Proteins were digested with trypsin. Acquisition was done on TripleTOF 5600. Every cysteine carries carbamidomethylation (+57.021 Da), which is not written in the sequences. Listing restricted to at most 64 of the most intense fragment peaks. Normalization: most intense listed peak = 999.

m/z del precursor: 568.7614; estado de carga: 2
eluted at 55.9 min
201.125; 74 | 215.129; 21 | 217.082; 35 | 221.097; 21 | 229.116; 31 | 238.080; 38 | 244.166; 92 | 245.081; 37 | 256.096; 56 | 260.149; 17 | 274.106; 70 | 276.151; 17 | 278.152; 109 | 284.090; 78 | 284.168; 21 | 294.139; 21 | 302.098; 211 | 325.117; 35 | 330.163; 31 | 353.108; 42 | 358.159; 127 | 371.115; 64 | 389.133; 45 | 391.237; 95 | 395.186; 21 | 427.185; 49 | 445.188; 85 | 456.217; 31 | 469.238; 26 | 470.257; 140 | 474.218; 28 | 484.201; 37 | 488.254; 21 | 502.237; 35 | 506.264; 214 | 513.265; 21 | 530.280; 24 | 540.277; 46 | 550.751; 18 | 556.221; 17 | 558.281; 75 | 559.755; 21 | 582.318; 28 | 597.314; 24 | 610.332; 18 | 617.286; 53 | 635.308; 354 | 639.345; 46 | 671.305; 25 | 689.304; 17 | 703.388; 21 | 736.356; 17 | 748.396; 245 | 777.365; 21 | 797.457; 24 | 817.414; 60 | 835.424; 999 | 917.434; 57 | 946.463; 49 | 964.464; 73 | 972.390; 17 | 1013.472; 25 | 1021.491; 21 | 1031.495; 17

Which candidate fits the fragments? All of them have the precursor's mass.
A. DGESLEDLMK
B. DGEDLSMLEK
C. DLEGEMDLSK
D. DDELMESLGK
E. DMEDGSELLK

A, that is, DGESLEDLMK.

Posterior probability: 0.99
Peak labels: y7+ 835.42, y5+ 635.31, y6+ 748.40, y4+ 506.26, b3+ 302.10, int(LED) 358.16, y2+ 278.15, y3+ 391.24, b3-H2O+ 284.09, int(SL) 201.13, y8+ 964.46, a3+ 274.11, b4-H2O+ 371.12, y7-H2O+ 817.41, y8-H2O+ 946.46, b4+ 389.13, b5-H2O+ 484.20, y9-H2O++ 502.24, int(ES) 217.08, int(DL) 229.12, y8-NH3++ 474.22, precursor-H2O++ 559.76, y9+ 1021.49, y4-H2O+ 488.25, b9-H2O+ 972.39